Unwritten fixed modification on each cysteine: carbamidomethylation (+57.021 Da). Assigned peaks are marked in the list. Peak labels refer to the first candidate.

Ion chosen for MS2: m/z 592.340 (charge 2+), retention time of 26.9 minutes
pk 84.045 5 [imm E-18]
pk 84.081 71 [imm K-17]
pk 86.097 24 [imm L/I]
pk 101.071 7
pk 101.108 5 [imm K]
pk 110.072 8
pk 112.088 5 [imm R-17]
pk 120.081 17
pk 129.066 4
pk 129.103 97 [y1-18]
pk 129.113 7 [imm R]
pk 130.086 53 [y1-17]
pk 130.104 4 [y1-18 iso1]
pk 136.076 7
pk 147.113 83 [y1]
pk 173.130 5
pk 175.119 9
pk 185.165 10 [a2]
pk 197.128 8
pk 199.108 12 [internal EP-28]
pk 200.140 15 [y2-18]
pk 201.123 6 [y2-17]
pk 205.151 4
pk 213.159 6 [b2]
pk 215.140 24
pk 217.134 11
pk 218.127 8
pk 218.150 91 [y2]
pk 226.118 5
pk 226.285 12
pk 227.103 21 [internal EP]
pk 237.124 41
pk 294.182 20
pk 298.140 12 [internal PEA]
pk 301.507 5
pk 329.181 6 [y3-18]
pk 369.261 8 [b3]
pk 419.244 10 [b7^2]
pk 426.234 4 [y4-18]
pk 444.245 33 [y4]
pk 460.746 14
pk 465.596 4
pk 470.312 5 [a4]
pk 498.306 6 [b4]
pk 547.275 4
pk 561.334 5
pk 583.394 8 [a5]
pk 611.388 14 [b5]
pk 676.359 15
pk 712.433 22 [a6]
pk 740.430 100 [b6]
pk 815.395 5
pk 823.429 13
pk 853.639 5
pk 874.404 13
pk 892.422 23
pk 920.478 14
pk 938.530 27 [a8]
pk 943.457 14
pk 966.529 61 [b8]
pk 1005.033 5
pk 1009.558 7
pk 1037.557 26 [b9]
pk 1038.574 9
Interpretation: VLRELEPEAK (0.99)
PTMs: none
Elemental formula: C52H90N14O17
Calculated monoisotopic mass: 1182.6608 Da
Share of listed intensity explained: 71%
Bond coverage: 8 of 9
Organism: Streptomyces peucetius
Neutral mass: 1182.665 Da
Residues the ladder does not order: V1-L2
Looks chimeric with: TYPFDTNKAK [z=2] - y5 561.334, y6 676.359, y7 823.429, y8 920.478

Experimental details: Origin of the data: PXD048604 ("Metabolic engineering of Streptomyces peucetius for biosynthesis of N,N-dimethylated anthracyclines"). The origin of the sample is Streptomyces peucetius subsp. caesius. Proteolysis was carried out with trypsin. Peptides were fragmented with HCD and the spectra were recorded on Q Exactive HF.